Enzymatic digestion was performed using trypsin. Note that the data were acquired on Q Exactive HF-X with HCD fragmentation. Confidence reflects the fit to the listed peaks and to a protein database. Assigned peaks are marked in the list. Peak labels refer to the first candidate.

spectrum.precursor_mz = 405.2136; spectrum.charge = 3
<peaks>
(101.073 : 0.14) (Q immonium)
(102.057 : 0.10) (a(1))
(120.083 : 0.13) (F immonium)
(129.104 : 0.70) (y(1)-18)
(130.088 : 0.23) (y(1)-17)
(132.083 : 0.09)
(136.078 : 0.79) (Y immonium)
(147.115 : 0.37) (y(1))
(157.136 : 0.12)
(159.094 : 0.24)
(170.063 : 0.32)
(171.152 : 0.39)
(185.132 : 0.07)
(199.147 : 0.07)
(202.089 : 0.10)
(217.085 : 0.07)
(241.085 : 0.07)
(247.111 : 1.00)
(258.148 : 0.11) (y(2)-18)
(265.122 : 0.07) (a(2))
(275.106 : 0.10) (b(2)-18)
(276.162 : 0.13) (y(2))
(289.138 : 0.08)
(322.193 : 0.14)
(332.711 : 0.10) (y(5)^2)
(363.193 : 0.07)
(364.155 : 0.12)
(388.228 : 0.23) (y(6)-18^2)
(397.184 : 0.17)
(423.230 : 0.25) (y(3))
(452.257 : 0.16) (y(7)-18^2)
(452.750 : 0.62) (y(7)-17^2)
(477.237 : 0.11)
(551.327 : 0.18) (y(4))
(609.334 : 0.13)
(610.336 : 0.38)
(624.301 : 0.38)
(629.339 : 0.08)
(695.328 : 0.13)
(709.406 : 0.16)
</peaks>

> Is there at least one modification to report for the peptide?
No reportable modification.

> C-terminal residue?
Lysine, i.e. K.

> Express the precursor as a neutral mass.
M = (m/z − 1.00728) × 3 = 1212.619 Da.

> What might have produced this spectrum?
{"EYQEIKFEK": "almost certain"}

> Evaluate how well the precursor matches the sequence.
theoretical_mz=405.2082; error=+13.4 ppm.